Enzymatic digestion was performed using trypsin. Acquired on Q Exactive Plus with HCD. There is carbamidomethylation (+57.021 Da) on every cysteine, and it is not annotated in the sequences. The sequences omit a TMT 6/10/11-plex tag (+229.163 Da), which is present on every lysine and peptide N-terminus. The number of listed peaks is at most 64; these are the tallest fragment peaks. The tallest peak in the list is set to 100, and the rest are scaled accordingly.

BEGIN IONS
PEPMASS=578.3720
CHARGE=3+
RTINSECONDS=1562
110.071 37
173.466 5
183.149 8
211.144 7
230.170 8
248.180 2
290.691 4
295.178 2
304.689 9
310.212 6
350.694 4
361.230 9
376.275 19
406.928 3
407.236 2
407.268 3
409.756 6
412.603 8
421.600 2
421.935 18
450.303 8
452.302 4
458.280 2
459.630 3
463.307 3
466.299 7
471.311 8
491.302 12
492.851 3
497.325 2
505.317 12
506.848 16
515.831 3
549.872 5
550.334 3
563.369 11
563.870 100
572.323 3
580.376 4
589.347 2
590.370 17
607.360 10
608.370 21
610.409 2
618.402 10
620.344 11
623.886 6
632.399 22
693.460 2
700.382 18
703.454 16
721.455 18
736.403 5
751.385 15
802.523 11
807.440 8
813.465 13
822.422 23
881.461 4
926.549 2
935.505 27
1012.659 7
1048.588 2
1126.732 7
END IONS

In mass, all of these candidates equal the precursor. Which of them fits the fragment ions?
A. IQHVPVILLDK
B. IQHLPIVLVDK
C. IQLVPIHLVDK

IQHLPIVLVDK, listed as B.

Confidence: firm, 99%
Peak assignments: {"Imm-H": 110.071, "b_3": 608.370, "y_1": 376.275, "b_4": 721.455, "y_3": 590.370, "y_4": 703.454, "y_2": 491.302, "y_5": 802.523, "y_8++": 563.369, "b_3++": 304.689, "b_4++": 361.230, "cleaved tag": 230.170, "b_2": 471.311, "internal LP-CO": 183.149, "internal LP": 211.144, "b_6++": 466.299, "y_7": 1012.659, "b_5++": 409.756, "internal PIV": 310.212, "a_3": 580.376, "b_7++": 515.831, "a_4": 693.460}